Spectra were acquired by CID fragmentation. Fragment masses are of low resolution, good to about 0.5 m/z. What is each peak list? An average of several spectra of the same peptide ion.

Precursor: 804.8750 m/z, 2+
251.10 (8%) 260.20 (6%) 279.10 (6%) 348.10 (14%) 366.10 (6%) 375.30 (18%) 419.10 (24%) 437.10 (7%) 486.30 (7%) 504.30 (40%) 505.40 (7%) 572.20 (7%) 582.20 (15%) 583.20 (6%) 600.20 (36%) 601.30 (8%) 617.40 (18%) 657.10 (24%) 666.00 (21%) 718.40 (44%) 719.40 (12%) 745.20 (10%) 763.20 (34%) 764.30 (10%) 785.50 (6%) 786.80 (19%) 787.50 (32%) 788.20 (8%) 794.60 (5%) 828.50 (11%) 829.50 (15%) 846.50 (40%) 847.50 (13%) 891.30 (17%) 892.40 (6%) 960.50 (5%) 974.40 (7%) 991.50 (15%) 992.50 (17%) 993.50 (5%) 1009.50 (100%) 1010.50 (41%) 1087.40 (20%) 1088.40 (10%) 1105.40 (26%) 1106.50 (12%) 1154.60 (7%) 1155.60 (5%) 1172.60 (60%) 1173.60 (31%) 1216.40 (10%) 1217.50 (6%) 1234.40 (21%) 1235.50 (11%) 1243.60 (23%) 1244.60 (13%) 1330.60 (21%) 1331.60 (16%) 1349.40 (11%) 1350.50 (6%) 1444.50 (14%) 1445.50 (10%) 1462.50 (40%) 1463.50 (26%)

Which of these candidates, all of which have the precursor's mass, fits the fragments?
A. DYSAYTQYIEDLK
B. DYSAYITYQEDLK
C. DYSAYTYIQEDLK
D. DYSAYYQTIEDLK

DYSAYYQTIEDLK (D). Ion matches (b and y): 20 for A, 17 for B, 18 for C and 22 for D.

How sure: confident
Interpreted peaks:
ion	m/z
y8	1009.50
y9	1172.60
y6	718.40
y8+i	1010.50
y4	504.30
y7	846.50
b12	1462.50
b5	600.20
b6	763.20
y9+i	1173.60
b12+i	1463.50
b9	1105.40
b4-H2O	419.10
y10	1243.60
b10	1234.40
y11²⁺	666.00
y11	1330.60
b9-H2O	1087.40
y3	375.30
y5	617.40
b8 or y8-NH3	992.50
b7	891.30
b5-H2O	582.20
y8-H2O	991.50
y7-NH3	829.50
b3-H2O	348.10
b12-H2O	1444.50
y7+i	847.50
y10+i	1244.60
y6+i	719.40
b9+i	1106.50
y7-H2O	828.50
b10+i	1235.50
b11	1349.40
b6-H2O	745.20
b12-H2O+i	1445.50
b6+i	764.30
b10-H2O	1216.40
b5+i	601.30
a2	251.10
a5	572.20
y9-H2O	1154.60
b4	437.10
y4-H2O	486.30
b8-H2O	974.40
y2	260.20
b2	279.10
b11+i	1350.50
b7+i	892.40
b3	366.10
b5-H2O+i	583.20